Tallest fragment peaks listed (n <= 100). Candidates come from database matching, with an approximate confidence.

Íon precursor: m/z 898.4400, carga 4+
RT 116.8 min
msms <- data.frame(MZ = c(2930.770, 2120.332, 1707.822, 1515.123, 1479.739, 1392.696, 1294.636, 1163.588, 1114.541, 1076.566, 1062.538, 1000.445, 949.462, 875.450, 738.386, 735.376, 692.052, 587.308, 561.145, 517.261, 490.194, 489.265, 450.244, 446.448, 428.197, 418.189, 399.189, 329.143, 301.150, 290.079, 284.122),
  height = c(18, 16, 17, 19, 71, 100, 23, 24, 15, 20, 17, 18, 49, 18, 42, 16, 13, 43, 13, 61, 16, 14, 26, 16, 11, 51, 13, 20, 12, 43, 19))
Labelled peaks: 284.122 [internal EPG], 450.244 [y4], 490.194 [b4], 587.308 [y5], 949.462 [y8], 1000.445 [b10], 1062.538 [y9], 1163.588 [y10], 1294.636 [y11], 1707.822 [y15]
Proposed sequence: SLC(+57.02)EPGEAVGLLAAQSIGEPSTQMTLNTFHFAGR via the M+1 peak (high, 85%)
Modifications: carbamidomethylation on C3 | Formula: C155H245N43O51S2 | Calculated mass: 3588.7341 Da | Residues the ladder does not order: S1-E4, P5-G10, L11-E19, P20-Q23, N27-F29, F31-R34

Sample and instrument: The sample derives from Homo sapiens. Experimental condition: material: cultured cells; fraction: HILIC fraction 11. The digesting enzyme was trypsin. Ion dissociation was performed by HCD.